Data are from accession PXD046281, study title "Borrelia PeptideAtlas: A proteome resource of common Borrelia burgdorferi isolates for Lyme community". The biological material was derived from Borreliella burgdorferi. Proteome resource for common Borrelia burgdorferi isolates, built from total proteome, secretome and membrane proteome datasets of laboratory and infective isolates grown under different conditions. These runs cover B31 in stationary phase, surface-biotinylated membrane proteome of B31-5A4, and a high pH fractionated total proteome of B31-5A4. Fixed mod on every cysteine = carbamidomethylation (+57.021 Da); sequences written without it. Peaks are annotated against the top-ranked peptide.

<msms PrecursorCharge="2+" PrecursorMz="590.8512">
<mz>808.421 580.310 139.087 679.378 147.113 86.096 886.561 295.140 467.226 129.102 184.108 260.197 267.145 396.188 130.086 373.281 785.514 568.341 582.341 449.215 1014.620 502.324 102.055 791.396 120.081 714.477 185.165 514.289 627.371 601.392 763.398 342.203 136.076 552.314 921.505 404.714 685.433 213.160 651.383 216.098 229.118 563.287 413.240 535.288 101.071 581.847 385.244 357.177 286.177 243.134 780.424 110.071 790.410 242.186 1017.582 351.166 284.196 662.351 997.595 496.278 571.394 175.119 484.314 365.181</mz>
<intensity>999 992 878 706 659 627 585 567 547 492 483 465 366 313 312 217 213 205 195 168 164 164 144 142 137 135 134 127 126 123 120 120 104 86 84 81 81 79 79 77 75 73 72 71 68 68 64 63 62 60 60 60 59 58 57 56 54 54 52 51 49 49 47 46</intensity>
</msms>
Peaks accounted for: -
First choice: no reliable match